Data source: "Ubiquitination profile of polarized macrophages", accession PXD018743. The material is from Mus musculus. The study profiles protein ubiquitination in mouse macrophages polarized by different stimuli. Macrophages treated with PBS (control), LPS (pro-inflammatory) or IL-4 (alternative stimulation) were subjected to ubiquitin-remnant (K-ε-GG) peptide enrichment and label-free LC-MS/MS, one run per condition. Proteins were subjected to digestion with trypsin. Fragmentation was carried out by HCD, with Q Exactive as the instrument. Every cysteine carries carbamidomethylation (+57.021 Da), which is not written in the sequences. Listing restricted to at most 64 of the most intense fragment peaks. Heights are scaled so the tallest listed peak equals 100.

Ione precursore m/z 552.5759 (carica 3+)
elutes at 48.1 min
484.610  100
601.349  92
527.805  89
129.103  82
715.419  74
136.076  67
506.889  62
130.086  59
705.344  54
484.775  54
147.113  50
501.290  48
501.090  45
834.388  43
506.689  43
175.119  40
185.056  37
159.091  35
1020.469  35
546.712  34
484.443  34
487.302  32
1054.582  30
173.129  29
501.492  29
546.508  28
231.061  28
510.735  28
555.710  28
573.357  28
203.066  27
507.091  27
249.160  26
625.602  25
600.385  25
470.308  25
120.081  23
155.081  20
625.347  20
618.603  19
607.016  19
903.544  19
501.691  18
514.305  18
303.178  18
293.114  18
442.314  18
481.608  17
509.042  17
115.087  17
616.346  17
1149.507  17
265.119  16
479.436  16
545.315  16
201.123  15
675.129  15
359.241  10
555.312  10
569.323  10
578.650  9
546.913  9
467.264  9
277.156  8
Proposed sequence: DDLYEWECK(gg)QR
ID confidence: high, 99%
Other possibilities: none in contention
Elemental formula: C70H102N20O25S
Precursor error: +0.8 ppm
Cleavages seen: 8 of 10
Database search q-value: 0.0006
Protein match: Ecto-NOX disulfide-thiol exchanger 2 (Enox2, Q8R0Z2)
Species: Mus musculus
Precursor neutral mass: 1654.706 Da
Assigned peaks: immonium Y = 136.076, y4 = 705.344, y5 = 834.388, y1 = 175.119, immonium W = 159.091, y6 = 1020.469, b2 = 231.061, y6^2 = 510.735, a2 = 203.066, y2 = 303.178, y7 = 1149.507, y3 = 545.315